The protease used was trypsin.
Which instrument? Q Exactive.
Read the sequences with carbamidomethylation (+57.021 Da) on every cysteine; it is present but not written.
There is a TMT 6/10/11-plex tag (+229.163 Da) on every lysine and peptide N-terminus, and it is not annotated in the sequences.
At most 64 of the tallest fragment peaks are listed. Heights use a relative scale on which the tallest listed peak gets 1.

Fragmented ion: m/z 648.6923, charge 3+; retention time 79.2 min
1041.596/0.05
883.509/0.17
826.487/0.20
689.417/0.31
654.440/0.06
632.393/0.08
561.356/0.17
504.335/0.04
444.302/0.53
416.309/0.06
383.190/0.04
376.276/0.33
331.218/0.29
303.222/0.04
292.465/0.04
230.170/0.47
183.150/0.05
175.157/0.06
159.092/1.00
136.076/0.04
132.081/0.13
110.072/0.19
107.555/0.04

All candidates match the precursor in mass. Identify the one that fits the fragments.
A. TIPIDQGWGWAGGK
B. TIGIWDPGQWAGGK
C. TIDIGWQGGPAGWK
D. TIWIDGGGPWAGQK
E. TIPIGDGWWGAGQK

Answer E: TIPIGDGWWGAGQK.

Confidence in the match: high, 99%
Marked peaks:
- immonium W, 159.092
- b2, 444.302
- whole tag, 230.170
- y1, 376.276
- y5, 689.417
- b1, 331.218
- b6, 826.487
- y3, 561.356
- b7, 883.509
- y4, 632.393
- a2, 416.309
- b4, 654.440
- y2, 504.335
- a1, 303.222
- internal PIGD, 383.190